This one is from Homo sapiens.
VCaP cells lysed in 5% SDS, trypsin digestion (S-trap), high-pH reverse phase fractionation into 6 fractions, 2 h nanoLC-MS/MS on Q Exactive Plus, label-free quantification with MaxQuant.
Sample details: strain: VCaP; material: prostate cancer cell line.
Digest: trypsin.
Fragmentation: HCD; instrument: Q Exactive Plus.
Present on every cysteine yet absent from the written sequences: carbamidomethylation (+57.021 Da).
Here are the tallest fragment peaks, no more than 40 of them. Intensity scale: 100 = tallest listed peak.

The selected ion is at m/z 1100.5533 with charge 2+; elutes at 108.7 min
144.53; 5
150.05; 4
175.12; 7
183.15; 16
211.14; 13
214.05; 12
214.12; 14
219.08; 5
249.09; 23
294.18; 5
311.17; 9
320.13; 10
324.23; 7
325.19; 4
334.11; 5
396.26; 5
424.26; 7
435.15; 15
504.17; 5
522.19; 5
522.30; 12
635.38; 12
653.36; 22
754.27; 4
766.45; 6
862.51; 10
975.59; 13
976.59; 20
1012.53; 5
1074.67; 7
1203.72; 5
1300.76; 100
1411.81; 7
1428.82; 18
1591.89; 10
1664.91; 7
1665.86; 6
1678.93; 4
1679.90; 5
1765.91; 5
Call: TM[Oxidation]ADSSYQPEVLNILSFLR
Probability correct: 0.99
Chemical formula: C97H154N24O32S; Error: +1.8 ppm; Explained intensity: 61%; Bonds covered: 14 of 18; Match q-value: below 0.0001; Species: Homo sapiens; Measured neutral mass: 2199.092 Da; Stretches of unproven order: T1-M2, N13-I14, S16-L18
Fragment annotation:
175.12	y1+ +R
522.30	y4+ +SFL
635.38	y5+ +L
862.51	y7+ +NI
975.59	y8+ +L
1074.67	y9+ +V
1203.72	y10+ +E
1300.76	y11+ +P
1428.82	y12+ +Q
1591.89	y13+ +Y
1678.93	y14+ +S
249.09	b2+ +TM[Oxidation]
320.13	b3+ +A
435.15	b4+ +D
522.19	b5+ +S
1411.81	y12-NH3+
504.17	b5-H2O+
754.27	b7-H2O+
219.08	internal M[Oxidation]A
334.11	internal M[Oxidation]AD